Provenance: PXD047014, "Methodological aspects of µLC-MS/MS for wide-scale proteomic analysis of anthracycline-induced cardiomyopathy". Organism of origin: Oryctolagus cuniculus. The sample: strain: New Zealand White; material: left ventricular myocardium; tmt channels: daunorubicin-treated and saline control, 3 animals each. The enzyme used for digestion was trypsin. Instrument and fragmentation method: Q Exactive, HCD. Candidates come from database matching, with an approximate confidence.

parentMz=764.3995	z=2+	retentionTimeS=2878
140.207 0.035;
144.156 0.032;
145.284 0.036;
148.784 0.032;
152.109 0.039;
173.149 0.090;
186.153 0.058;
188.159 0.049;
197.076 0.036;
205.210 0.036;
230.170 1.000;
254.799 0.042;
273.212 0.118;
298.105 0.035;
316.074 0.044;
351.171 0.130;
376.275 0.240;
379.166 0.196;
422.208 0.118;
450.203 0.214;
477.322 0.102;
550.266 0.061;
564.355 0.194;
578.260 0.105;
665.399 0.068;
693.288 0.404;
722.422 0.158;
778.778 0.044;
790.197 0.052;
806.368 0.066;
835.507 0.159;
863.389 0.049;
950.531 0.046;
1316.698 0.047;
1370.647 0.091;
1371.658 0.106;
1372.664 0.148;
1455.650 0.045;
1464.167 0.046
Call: [TMT6plex]-C[Methylthio]AQDLGTSTK[TMT6plex] (prob. 0.99)
Matched intensity: 72%
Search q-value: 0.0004
Protein's organism: Oryctolagus cuniculus
Measured neutral mass: 1526.784 Da
Residues the ladder does not order: none
Fragment annotation:
376.28  y1
477.32  y2
564.36  y3
665.40  y4
722.42  y5
835.51  y6
950.53  y7
379.17  b1
450.20  b2
578.26  b3
693.29  b4
806.37  b5
863.39  b6
351.17  a1
422.21  a2
550.27  a3
230.17  cleaved tag